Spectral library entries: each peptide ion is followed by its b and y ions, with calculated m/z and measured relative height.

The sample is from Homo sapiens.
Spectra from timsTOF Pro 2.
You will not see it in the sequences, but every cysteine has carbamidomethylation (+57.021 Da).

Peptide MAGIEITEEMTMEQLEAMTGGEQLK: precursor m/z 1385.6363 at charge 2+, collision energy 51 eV
502.233|0.88 (b_5+)
574.320|1.00 (y_5+)
615.317|0.41 (b_6+)
631.341|0.31 (y_6+)
716.365|0.29 (b_7+)
732.389|0.94 (y_7+)
845.407|0.90 (b_8+)
863.429|0.57 (y_8+)
934.466|0.29 (y_9+)
1304.651|0.41 (y_12+)

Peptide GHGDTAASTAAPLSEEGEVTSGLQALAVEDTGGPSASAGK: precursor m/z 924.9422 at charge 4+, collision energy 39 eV
362.203|0.59 (y_4+)
435.191|0.82 (b_10++)
470.710|0.48 (b_11++)
519.236|0.30 (b_12++)
538.746|0.42 (y_12++)
575.778|0.81 (b_13++)
610.258|0.67 (b_7+)
617.325|0.56 (y_7+)
619.294|0.75 (b_14++)
674.347|0.57 (y_8+)
697.290|0.34 (b_8+)
715.860|0.56 (y_16++)
731.368|0.59 (y_9+)
748.337|1.00 (b_16++)
779.889|0.86 (y_17++)
798.338|0.13 (b_9+)
832.416|0.32 (y_10+)
841.369|0.35 (b_18++)
869.375|0.44 (b_10+)
890.903|0.13 (b_19++)
940.412|0.72 (b_11+)
941.427|0.13 (b_20++)
947.443|0.47 (y_11+)
958.982|0.28 (y_21++)
984.943|0.29 (b_21++)
1076.485|0.92 (y_12+)
1166.069|0.15 (y_25++)
1169.543|0.18 (b_25++)
1175.554|0.62 (y_13+)

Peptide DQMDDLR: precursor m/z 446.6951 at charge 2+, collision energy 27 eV
244.093|0.24 (b_2+)
288.203|0.27 (y_2+)
375.133|0.05 (b_3+)
403.230|0.27 (y_3+)
490.160|0.07 (b_4+)
518.257|0.66 (y_4+)
605.187|0.06 (b_5+)
649.297|1.00 (y_5+)

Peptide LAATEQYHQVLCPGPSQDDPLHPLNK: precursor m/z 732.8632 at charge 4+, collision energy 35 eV
261.156|0.18 (y_2+)
357.213|0.11 (b_4+)
409.748|0.59 (y_7++)
467.261|0.43 (y_8++)
471.293|0.87 (y_4+)
486.256|0.35 (b_5+)
521.751|0.45 (b_9++)
571.285|0.46 (b_10++)
588.804|0.35 (y_10++)
608.352|0.21 (y_5+)
614.314|0.35 (b_6+)
632.320|0.18 (y_11++)
680.846|0.34 (y_12++)
707.843|0.50 (b_12++)
709.357|0.39 (y_13++)
721.436|0.43 (y_6+)
757.884|1.00 (y_14++)
784.880|0.37 (b_14++)
818.488|0.36 (y_7+)
837.899|0.44 (y_15++)
894.441|0.09 (y_16++)
933.515|0.43 (y_8+)
940.952|0.19 (b_17++)
943.975|0.08 (y_17++)
1042.495|0.08 (b_9+)
1048.542|0.20 (y_9+)
1141.564|0.10 (b_10+)
1263.633|0.30 (y_11+)

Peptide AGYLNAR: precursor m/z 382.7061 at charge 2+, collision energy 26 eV
246.156|0.34 (y_2+)
292.129|0.34 (b_3+)
360.199|0.32 (y_3+)
473.283|1.00 (y_4+)
519.256|0.23 (b_5+)
636.346|0.35 (y_5+)
693.368|0.36 (y_6+)

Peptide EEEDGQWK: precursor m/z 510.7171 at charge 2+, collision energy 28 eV
259.092|0.19 (b_2+)
333.192|0.75 (y_2+)
388.135|0.10 (b_3+)
461.251|0.36 (y_3+)
518.272|1.00 (y_4+)
560.183|0.10 (b_5+)
633.299|0.58 (y_5+)
688.242|0.04 (b_6+)
762.342|0.39 (y_6+)
891.384|0.27 (y_7+)

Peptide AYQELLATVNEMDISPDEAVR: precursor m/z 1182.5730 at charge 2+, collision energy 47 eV
363.166|0.37 (b_3+)
474.267|0.87 (y_4+)
492.209|0.70 (b_4+)
605.293|0.42 (b_5+)
686.347|0.77 (y_6+)
718.377|0.83 (b_6+)
773.379|1.00 (y_7+)
789.414|0.73 (b_7+)
886.463|0.40 (y_8+)
890.462|0.73 (b_8+)
989.530|0.70 (b_9+)
1001.490|0.18 (y_9+)
1375.616|0.20 (y_12+)
1575.732|0.37 (y_14+)

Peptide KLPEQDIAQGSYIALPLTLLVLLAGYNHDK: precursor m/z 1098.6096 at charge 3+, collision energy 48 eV
540.788|0.52 (b_10++)
584.304|0.95 (b_11++)
665.836|0.87 (b_12++)
676.305|0.18 (y_5+)
722.378|0.46 (b_13++)
733.326|0.46 (y_6+)
804.363|1.00 (y_7+)
824.451|0.77 (b_7+)
917.448|0.39 (y_8+)
970.030|0.90 (b_18++)

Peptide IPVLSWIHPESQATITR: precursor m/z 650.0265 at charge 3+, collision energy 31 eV
211.144|0.75 (b_2+)
423.297|0.39 (b_4+)
501.764|0.90 (y_9++)
510.329|0.44 (b_5+)
626.836|1.00 (y_11++)
689.394|0.44 (y_6+)
696.408|0.44 (b_6+)
719.875|0.49 (y_12++)
763.392|0.17 (y_13++)
776.426|0.78 (y_7+)
819.934|0.36 (y_14++)
869.468|0.75 (y_15++)
917.994|0.80 (y_16++)
1002.521|0.66 (y_9+)

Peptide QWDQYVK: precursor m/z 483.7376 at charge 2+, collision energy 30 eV
246.181|0.31 (y_2+)
409.245|0.74 (y_3+)
430.172|0.38 (b_3+)
537.303|0.26 (y_4+)
558.231|0.29 (b_4+)
652.330|1.00 (y_5+)
721.294|0.28 (b_5+)
838.409|0.40 (y_6+)